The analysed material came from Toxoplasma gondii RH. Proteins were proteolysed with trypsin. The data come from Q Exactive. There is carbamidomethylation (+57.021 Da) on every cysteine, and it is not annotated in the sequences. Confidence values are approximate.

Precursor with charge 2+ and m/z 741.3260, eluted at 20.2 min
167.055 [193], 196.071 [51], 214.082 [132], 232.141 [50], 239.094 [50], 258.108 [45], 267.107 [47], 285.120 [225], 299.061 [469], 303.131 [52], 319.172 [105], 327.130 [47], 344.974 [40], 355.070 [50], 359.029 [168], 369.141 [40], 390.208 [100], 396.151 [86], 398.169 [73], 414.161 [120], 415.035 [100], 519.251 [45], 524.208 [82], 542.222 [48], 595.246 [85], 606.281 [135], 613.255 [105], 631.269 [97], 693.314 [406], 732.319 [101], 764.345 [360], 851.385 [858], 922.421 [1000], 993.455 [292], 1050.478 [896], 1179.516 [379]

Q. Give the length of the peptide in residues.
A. It has 17 residues.

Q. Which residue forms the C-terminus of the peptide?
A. That is arginine (R).

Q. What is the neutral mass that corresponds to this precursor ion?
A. Using (m/z − 1.00728) × 2, the mass is 1480.637 Da.

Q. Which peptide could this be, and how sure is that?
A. {"GSSAEGAASASSEASGR": 0.99}

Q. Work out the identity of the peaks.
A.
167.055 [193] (?), 196.071 [51] (?), 214.082 [132] (b3-H2O), 232.141 [50] (y2), 239.094 [50] (?), 258.108 [45] (internal AEG), 267.107 [47] (?), 285.120 [225] (b4-H2O), 299.061 [469] (?), 303.131 [52] (b4), 319.172 [105] (y3), 327.130 [47] (?), 344.974 [40] (?), 355.070 [50] (?), 359.029 [168] (?), 369.141 [40] (?), 390.208 [100] (y4), 396.151 [86] (?), 398.169 [73] (?), 414.161 [120] (b5-H2O), 415.035 [100] (?), 519.251 [45] (y5), 524.208 [82] (?), 542.222 [48] (b7-H2O), 595.246 [85] (?), 606.281 [135] (y6), 613.255 [105] (b8-H2O), 631.269 [97] (b8), 693.314 [406] (y7), 732.319 [101] (prec-H2O++), 764.345 [360] (y8), 851.385 [858] (y9), 922.421 [1000] (y10), 993.455 [292] (y11), 1050.478 [896] (y12), 1179.516 [379] (y13)

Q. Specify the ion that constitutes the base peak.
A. It is y10 at m/z 922.421: the last 10 residues (ASASSEASGR), charge 1+.

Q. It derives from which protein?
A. Uncharacterized protein (BN1205_096700, A0A125YS48), residues 157 to 173.

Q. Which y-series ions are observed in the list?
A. y2, y3, y4, y5, y6, y7, y8, y9, y10, y11, y12 and y13.